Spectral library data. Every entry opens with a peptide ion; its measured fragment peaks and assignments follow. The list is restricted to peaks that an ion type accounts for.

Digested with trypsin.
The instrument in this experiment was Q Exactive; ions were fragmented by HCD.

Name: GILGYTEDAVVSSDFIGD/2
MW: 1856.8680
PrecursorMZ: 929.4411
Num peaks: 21
136.076 54 imm. Y
143.118 50 a2
171.113 91 b2
191.066 31 y2
272.087 58 int. SSD-H2O
284.197 26 b3
286.140 22 y3-H2O
290.098 100 int. SSD
304.150 54 y3
341.218 29 b4
350.134 43 int. SDF
389.165 28 int. VSSD
437.166 72 int. SSDF
476.286 31 a5
504.282 21 b5
849.398 26 b8
902.421 25 b9-H2O
920.434 32 b9
1001.493 25 b10-H2O
1019.504 56 b10
1118.573 32 b11
Est. probability: 0.99

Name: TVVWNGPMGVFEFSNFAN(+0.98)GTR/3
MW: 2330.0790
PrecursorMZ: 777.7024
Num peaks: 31
173.128 62 a2
175.119 27 y1
201.123 63 b2
202.082 9 int. SN
235.107 10 int. FS
249.123 20 int. FE-CO
277.118 30 int. FE
286.123 7 int. GPM
286.154 8 int. VW
300.191 19 b3
333.188 100 y3
431.187 8 y4-NH3
448.215 50 y4
486.270 7 b4
519.252 61 y5
666.320 27 y6
780.362 32 y7
850.370 12 y8-NH3
867.395 51 y8
925.430 9 b9-NH3
942.449 7 b9
997.438 8 y9-NH3
1014.464 37 y9
1024.497 8 b10-NH3
1041.522 7 b10
1125.494 8 y10-H2O
1126.489 9 y10-NH3
1143.506 21 y10
1273.550 8 y11-NH3
1290.576 26 y11
1446.664 6 y13
Est. probability: 0.99